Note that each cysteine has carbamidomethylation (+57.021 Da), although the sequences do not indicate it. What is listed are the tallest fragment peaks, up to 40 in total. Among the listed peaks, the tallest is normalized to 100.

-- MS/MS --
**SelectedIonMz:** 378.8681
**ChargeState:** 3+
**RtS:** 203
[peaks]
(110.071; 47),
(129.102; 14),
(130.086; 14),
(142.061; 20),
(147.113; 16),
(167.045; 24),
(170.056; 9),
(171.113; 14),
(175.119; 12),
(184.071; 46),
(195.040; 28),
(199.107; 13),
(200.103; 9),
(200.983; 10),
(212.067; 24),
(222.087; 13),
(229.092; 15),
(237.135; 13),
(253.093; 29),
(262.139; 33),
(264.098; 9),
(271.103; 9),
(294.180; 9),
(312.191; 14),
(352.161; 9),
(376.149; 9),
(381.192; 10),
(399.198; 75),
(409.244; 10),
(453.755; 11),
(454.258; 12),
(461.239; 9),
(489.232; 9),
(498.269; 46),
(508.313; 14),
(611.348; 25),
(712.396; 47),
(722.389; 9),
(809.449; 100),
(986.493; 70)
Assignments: 147.113 [y(1)]; 262.139 [y(2)]; 399.198 [y(3)]; 200.103 [y(3)^2]; 498.269 [y(4)]; 611.348 [y(5)]; 712.396 [y(6)]; 809.449 [y(7)]; 453.755 [y(8)^2]; 229.092 [b(2)]; 129.102 [y(1)-H2O]; 130.086 [y(1)-NH3]; 381.192 [y(3)-H2O]; 212.067 [b(2)-NH3]; 171.113 [int(PT-CO)]; 199.107 [int(PT)]; 237.135 [int(VH)]; 253.093 [int(HD)]; 294.180 [int(PTI-H2O)]; 312.191 [int(PTI)]; 352.161 [int(VHD)]; 409.244 [int(PPTI)]; 508.313 [int(PPTIV)]; 110.071 [immonium H]; 454.258 [y(8)^2 iso1]
Ranking:
#1 NNPPTIVHDK: secure
Modifications: none | Chemical formula: C49H79N15O16 | Matched intensity: 69% | Bond coverage: 8 of 9 | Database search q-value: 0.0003 | Neutral mass: 1133.582 Da | Order not shown by the fragments: none

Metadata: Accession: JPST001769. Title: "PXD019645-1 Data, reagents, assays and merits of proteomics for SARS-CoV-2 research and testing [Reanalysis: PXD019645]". Proteins were subjected to digestion with trypsin. Note that the instrument was Orbitrap Fusion Lumos.